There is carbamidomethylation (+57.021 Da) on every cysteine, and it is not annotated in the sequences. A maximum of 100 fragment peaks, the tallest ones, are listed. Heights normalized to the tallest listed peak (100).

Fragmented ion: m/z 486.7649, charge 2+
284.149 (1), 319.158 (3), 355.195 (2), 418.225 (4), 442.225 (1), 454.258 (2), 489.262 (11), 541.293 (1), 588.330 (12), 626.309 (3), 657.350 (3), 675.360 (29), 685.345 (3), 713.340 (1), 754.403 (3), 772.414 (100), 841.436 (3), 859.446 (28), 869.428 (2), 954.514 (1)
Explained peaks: 319.158: y3 +GDK, 418.225: y4 +V, 489.262: y5 +A, 588.330: y6 +V, 675.360: y7 +S, 772.414: y8 +P, 859.446: y9 +S, 657.350: y7-H2O, 754.403: y8-H2O, 841.436: y9-H2O, 355.195: int PSVA, 454.258: int PSVAV
Sequence: ISPSVAVGDK (confident, 99%)
Mass error: -13.9 ppm
Explained intensity: 94%
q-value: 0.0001
Protein's organism: Periconia digitata
Measured neutral mass: 971.515 Da
Order not shown by the fragments: G8-K10

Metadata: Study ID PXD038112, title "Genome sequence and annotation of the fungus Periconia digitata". Sample species: Periconia digitata. Recorded for this sample: strain: Y3 (CNCM I-4278); material: mycelium. Protein digestion was performed with trypsin. Mass spectrometer: timsTOF Pro.